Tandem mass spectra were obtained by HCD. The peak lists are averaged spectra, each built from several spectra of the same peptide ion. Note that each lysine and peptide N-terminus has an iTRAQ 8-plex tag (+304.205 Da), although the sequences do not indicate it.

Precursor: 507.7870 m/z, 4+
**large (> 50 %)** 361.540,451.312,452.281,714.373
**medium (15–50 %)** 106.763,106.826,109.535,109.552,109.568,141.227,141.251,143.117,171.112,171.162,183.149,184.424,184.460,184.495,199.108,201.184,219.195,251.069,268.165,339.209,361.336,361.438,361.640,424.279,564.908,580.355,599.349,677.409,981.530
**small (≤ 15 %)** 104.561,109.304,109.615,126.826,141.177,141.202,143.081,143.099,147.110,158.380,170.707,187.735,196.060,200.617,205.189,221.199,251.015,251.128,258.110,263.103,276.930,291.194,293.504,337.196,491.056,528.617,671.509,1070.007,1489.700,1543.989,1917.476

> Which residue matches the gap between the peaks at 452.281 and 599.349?
The spacing comes out at 147.068. That corresponds to phenylalanine (F), residue mass 147.068.

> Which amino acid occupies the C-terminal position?
Lysine [K].

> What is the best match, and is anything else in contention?
FFDPLGLAADPEK, 99%

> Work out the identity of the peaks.
714.37 b3
452.28 b1
451.31 y1
268.17 internal PLG
677.41 y3
424.28 a1
339.21 y3^2+
580.36 y2
981.53 b6
599.35 b2
258.11 internal AAD

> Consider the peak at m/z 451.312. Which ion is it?
m/z 451.312 is due to y1, that is, the last residue (K), charge 1+.

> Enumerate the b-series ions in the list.
b1, b2, b3 and b6.

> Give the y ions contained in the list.
y1, y2 and y3.

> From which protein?
Chlorophyll a-b binding protein CP29.1, chloroplastic (LHCB4.1, Q07473), residues 222 to 234.